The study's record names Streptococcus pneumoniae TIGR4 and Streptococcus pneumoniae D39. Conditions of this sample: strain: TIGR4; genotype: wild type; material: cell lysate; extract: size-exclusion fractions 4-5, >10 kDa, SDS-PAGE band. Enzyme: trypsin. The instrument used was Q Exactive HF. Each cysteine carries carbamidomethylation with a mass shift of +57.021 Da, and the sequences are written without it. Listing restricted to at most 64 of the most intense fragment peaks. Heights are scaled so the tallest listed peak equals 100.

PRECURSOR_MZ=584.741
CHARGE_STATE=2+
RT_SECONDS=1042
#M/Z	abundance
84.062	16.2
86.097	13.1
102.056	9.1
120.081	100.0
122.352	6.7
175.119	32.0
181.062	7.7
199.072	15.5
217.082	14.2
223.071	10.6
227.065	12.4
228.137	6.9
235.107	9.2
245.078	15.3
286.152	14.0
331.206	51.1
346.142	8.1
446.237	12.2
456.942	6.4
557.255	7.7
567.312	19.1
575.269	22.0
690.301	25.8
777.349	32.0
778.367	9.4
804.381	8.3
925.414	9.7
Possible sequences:
  EDFSDEDGVR (high)
Backbone bonds with an ion: 7 of 9
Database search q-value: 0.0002
Protein: ABC transporter, ATP-binding protein (SPD_2057, A0A0H2ZME2)
Protein's organism: Streptococcus pneumoniae
Neutral mass: 1167.467 Da
Order taken from the database: E1-D2, G8-V9
Peak identities: 175.119 = y1+ | 331.206 = y3+ | 446.237 = y4+ | 575.269 = y5+ | 690.301 = y6+ | 777.349 = y7+ | 245.078 = b2+ | 227.065 = b2-H2O+ | 102.056 = a1+ | 217.082 = a2+ | 235.107 = int FS | 120.081 = imm(F)